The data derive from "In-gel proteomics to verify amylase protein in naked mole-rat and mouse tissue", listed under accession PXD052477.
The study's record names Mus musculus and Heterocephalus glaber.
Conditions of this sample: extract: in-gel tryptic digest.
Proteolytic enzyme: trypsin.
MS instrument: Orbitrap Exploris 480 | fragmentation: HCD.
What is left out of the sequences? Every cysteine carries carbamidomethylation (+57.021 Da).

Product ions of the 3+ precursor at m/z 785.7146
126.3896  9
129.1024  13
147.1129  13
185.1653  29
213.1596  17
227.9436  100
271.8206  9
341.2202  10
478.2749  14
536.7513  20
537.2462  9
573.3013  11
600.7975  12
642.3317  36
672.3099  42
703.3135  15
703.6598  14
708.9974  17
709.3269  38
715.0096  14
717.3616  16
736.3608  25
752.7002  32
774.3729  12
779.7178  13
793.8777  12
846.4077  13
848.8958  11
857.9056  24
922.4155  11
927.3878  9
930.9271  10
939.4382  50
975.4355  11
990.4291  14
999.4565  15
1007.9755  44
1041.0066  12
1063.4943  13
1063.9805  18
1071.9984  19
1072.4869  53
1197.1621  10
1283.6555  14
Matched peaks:
* 1072.4869 = y11+
* 939.4382 = y17++
* 1007.9755 = y18++
* 672.3099 = y18+++
* 642.3317 = b10++
* 752.7002 = y20+++
* 185.1653 = a2+
* 736.3608 = y14++
* 857.9056 = y16++
* 536.7513 = y11++
* 1071.9984 = y19++
* 213.1596 = b2+
* 717.3616 = y8+
* 999.4565 = y18-NH3++
* 1283.6555 = b10+
* 478.2749 = b4+
* 129.1024 = y1-H2O+
* 846.4077 = y9+
* 779.7178 = precursor-H2O+++
* 147.1129 = y1+
* 1063.4943 = y19-NH3++
* 793.8777 = y15++
* 1041.0066 = b19++
* 600.7975 = y12++
* 573.3013 = y6+
* 848.8958 = y16-H2O++
* 975.4355 = y10+
* 930.9271 = y17-NH3++
* 341.2202 = b3+
Rank 1: VLQHYQDRDKPEESGPGSGQK, high
Modifications: none | Calculated monoisotopic mass: 2354.1251 Da | Explained intensity: 67% | Bond coverage: 15 of 20 | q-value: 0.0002 | Protein match: Mitochondrial carrier homolog 2 (Mtch2, G5BPB4) | Protein's organism: Heterocephalus glaber | Neutral mass: 2354.122 Da | Residues whose order the peaks leave open: R8-D9, S14-G15, P16-G19